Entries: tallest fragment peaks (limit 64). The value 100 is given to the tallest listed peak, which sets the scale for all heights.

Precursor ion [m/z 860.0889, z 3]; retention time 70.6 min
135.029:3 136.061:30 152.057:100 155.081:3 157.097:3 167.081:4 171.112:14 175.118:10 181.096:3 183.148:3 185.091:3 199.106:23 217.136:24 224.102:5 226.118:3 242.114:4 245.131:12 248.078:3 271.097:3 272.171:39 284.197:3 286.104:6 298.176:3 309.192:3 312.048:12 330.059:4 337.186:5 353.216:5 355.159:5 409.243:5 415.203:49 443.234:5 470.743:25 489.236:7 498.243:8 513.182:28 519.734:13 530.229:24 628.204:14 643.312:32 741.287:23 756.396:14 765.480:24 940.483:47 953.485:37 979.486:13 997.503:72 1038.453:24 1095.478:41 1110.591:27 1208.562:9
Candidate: MLPTPIGTNSGTSLLGPSLLDGNS(ph)R [fairly confident, 90%]
Mods: phosphorylation on S24; Share of listed intensity explained: 64%; Bond coverage: 9 of 24; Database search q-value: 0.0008; Measured neutral mass: 2577.245 Da; Residues whose order the peaks leave open: M1-L2, P3-T4, P5-L14, P17-L19, G22-S24
Peak identities: 175.118 y1, 513.182 y4, 628.204 y5, 741.287 y6, 1038.453 y9, 519.734 y9++, 1095.478 y10, 1208.562 y11, 245.131 b2, 443.234 b4, 415.203 y4-H3PO4, 530.229 y5-H3PO4, 643.312 y6-H3PO4, 756.396 y7-H3PO4, 940.483 y9-H3PO4, 470.743 y9-H3PO4++, 997.503 y10-H3PO4, 1110.591 y11-H3PO4, 217.136 a2, 155.081 int(GP), 157.097 int(PS-CO), 167.081 int(PS-H2O), 171.112 int(IG), 181.096 int(PT-H2O), 185.091 int(PS), 199.106 int(PT), 224.102 int(GPS-H2O), 242.114 int(GPS), 284.197 int(LLG), 298.176 int(PSL), 409.243 int(LPTP)

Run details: The sample analysed here came from Homo sapiens. Sample details: material: cancer cell line. Peptides were generated by digestion with trypsin. Acquisition was done on Q Exactive Plus.